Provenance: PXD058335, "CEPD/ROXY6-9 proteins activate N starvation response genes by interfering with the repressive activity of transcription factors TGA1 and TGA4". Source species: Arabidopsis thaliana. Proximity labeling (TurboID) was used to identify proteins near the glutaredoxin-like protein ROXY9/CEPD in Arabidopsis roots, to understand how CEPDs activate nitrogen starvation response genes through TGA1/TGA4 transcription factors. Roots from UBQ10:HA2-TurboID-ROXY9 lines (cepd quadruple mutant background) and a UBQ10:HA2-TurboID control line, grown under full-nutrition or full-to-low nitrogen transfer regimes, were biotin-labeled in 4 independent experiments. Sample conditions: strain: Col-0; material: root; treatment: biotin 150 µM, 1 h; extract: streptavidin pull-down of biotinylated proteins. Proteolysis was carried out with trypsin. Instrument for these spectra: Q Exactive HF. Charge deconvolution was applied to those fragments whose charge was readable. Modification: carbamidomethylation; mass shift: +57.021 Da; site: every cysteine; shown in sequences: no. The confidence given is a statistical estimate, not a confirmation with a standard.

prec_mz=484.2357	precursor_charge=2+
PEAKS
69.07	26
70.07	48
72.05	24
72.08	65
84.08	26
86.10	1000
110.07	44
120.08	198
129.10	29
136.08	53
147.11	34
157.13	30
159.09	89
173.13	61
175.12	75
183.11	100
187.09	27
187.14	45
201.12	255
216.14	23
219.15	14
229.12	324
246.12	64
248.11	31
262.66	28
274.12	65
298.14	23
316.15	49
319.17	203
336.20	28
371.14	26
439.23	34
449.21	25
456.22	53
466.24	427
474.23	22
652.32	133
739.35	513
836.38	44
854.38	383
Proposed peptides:
1. IDSWFGSR (firm)
Modifications: none
Intensity explained: 81%
Backbone bonds with an ion: 6 of 7
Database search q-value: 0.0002
Observed mass: 966.457 Da
Fragment annotation:
- 86.10: imm. L/I
- 739.35: y6
- 466.24: y4
- 854.38: y7
- 229.12: b2
- 201.12: a2
- 319.17: y3
- 120.08: imm. F
- 652.32: y5
- 159.09: imm. W
- 175.12: y1
- 274.12: internal SW
- 246.12: internal SW-28
- 316.15: b3
- 449.21: y4-17
- 298.14: b3-18